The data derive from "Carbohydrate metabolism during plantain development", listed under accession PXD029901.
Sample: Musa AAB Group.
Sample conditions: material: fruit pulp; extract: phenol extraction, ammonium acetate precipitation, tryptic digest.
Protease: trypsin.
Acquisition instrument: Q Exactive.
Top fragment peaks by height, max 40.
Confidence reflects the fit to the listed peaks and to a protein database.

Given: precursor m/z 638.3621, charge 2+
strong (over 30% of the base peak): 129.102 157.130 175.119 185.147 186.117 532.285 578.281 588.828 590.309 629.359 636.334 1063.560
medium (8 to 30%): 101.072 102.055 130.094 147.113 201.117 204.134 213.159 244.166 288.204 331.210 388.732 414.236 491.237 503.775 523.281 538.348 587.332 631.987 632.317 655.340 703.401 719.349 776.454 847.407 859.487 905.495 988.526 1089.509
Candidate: VLGTEHTHILR - 0.50; or VIGTEHTHILR - 0.50
I/L variants: identical fragment masses.
Precursor neutral mass: 1274.710 Da
Assigned peaks for the leading candidate: y1 = 175.12, y2 = 288.20, y4 = 538.35, y6 = 776.45, y6(2+) = 388.73, y7 = 905.50, y8(2+) = 503.78, y9 = 1063.56, y9(2+) = 532.29, y10(2+) = 588.83, b2 = 213.16, b9 = 988.53, y9-18(2+) = 523.28, prec-18(2+) = 629.36, imm. E = 102.06
Likely also present: IAGGQQEVC[+57.0215]GVR/2 at m/z 637.32, with y3 = 331.21, y4 = 491.24, y5 = 590.31, y6 = 719.35, y7 = 847.41, y10 = 1089.51